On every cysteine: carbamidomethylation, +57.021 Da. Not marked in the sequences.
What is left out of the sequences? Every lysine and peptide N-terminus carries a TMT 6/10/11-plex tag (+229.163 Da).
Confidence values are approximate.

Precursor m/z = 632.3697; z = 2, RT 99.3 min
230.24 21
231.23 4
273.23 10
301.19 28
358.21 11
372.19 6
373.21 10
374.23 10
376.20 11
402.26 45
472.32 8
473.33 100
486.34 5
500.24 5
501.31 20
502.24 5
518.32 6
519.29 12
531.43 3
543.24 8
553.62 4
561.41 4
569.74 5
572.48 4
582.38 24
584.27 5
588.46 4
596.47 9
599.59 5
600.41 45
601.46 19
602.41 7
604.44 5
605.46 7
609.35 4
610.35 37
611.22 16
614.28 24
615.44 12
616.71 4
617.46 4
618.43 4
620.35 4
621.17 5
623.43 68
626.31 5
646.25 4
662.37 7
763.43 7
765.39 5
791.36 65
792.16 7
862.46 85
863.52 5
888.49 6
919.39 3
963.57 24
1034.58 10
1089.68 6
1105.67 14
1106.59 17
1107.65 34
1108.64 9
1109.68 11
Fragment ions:
376.20	y1+ +K
473.33	y2+ +P
765.39	y4+ +YE
862.46	y5+ +P
963.57	y6+ +T
301.19	b1+ +A
402.26	b2+ +T
662.37	b4+ +PY
791.36	b5+ +E
888.49	b6+ +P
358.21	y1-H2O+
584.27	y3-H2O+
273.23	a1+
763.43	a5+
623.43	prec-H2O++
863.52	y5+ isotope
Peptide: ATPYEPK
Assignment confidence: firm, 99%
PTMs: only the fixed ones
Formula: C53[13C]8H96N10[15N]2O16
Calculated mass: 1262.7276 Da
Error: -2.2 ppm
Share of listed intensity explained: 49%
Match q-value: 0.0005

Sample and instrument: organism=Rattus norvegicus. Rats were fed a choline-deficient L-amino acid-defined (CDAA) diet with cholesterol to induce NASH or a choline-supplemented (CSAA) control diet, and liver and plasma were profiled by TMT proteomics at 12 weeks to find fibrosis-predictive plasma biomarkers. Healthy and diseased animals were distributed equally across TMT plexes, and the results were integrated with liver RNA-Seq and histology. Proteins were proteolysed with trypsin. The mass spectrometer used was Orbitrap Fusion Lumos, with CID as the fragmentation method. The fragment scans are low resolution (about ±0.5 m/z).